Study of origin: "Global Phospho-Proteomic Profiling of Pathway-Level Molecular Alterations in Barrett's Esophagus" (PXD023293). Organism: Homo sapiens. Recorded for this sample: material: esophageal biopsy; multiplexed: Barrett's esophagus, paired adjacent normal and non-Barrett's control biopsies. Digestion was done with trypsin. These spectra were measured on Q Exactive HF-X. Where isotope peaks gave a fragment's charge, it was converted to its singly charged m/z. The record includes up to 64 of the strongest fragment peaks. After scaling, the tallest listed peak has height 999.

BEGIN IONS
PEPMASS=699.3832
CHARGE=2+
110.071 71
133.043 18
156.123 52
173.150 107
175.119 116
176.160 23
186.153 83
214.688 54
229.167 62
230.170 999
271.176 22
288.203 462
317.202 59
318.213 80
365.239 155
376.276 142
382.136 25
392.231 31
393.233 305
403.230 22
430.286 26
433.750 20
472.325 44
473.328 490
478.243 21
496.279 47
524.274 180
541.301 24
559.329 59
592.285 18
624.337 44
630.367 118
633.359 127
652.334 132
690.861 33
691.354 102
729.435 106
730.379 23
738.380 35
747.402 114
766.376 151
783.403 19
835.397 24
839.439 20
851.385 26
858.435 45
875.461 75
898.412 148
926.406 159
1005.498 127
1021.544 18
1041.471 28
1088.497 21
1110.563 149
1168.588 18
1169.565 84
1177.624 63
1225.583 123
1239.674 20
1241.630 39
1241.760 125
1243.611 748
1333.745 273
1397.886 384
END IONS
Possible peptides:
1) (+229.16)-SIEAVHEDIR: almost certain
Formula: C57[13C]4H101N16[15N]O20 | Theoretical neutral mass: 1396.7513 Da | Precursor mass error: +0.4 ppm | Matched intensity: 30% | Backbone bonds with an ion: 9 of 9 | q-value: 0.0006 | Precursor neutral mass: 1396.752 Da | Order taken from the database: none
What each peak is:
110.071,H immonium
175.119,y1
230.170,cleaved tag
271.176,y2-NH3
288.203,y2
317.202,b1
403.230,y3
430.286,b2
433.750,b6++
559.329,b3
630.367,b4
729.435,b5
839.439,y7
1110.563,b8